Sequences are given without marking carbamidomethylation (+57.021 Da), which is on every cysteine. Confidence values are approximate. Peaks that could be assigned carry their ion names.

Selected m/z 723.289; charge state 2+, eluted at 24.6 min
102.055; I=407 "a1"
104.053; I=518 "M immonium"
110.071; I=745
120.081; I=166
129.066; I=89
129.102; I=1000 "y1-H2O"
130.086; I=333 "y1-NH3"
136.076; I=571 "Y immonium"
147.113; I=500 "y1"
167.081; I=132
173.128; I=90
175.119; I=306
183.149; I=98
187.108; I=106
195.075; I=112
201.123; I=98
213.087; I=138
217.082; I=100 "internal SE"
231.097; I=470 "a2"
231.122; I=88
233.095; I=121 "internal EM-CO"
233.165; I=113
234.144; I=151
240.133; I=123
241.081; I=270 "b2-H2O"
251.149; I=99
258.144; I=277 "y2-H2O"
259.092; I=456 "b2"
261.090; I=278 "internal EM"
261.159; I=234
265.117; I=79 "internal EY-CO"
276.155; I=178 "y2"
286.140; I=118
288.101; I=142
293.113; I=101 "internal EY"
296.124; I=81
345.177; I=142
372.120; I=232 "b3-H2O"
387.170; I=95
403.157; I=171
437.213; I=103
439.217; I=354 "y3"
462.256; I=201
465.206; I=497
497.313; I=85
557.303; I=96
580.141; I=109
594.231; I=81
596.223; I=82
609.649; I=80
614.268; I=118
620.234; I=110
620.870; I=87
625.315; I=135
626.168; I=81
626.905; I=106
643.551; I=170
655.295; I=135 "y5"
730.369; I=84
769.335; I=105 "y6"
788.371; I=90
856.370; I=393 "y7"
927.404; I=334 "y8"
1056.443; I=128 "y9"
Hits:
  EEMEASNSEYEK, 99%
Mods: none; Molecular formula: C58H88N14O27S; Theoretical neutral mass: 1444.5664 Da; Observed mass: 1444.563 Da; Residues whose order the peaks leave open: S8-E9

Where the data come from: Sample origin: Schistosoma mansoni. Conditions of this sample: material: male posterior third (back end); time: adult, 45 days after mouse infection; sex: male. The proteins were cleaved with trypsin.